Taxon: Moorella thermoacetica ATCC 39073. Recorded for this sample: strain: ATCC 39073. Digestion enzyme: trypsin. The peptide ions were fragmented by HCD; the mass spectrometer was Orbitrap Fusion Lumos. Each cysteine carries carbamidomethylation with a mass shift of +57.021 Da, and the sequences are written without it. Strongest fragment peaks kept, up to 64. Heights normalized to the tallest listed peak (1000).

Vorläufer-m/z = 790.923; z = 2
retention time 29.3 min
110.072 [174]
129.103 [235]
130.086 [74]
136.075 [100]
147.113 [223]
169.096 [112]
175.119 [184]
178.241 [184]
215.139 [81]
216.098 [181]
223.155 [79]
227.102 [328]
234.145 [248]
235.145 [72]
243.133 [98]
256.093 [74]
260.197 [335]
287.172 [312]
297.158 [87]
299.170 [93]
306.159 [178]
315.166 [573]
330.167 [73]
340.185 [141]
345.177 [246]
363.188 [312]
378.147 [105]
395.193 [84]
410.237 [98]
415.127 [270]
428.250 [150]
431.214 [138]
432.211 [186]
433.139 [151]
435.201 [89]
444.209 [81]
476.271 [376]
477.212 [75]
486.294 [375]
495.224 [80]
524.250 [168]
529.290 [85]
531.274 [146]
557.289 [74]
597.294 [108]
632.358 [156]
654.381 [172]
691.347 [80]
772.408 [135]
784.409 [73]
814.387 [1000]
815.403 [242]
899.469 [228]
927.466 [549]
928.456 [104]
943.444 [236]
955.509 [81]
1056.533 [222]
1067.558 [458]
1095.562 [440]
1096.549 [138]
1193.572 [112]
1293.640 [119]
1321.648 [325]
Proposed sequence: RGSGQGAAEIPAPEIK
P(correct): 90%
Mods: none; Molecular formula: C67H113N21O23; Explained intensity: 37%; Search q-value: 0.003; Observed mass: 1579.831 Da; Residues the ladder does not order: R1-E9, P11-A12, P13-E14
Fragment matches: 129.103 y1-18; 130.086 y1-17; 147.113 y1; 260.197 y2; 340.185 internal EIP; 395.193 internal PAPE; 486.294 y4; 654.381 y6; 814.387 b9; 899.469 a10; 927.466 b10; 1067.558 a12; 1095.562 b12; 1321.648 b14